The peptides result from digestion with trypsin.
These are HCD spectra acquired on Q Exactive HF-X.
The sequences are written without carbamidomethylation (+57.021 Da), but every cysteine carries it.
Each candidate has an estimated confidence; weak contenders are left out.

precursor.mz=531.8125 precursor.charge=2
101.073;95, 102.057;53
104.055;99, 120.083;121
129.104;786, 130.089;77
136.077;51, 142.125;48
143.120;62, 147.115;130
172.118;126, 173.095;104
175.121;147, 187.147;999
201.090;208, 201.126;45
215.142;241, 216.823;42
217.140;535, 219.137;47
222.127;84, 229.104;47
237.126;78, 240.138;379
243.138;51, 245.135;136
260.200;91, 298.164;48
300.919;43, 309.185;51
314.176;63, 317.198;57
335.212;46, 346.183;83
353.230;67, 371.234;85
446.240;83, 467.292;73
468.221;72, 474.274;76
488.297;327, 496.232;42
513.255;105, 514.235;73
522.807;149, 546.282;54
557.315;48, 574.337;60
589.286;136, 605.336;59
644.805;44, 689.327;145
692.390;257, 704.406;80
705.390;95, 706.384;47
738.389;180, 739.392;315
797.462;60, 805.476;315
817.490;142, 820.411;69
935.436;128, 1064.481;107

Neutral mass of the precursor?
From (m/z − 1.00728) × 2 we get 1061.610 Da.

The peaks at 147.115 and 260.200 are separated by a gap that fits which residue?
With a residue mass of 113.084, leucine or isoleucine (L/I) matches the gap of 113.085.

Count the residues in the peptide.
9 residues.

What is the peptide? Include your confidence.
{"EKLGFPMLK": "almost certain"}

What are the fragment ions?
102.057: a1
104.055: imm M
120.083: imm F
129.104: y1-H2O
130.089: y1-NH3
147.115: y1
240.138: b2-H2O
260.200: y2
371.234: b3
467.292: y8^2
488.297: y4
522.807: precursor-H2O^2
557.315: b5-H2O
692.390: y6
805.476: y7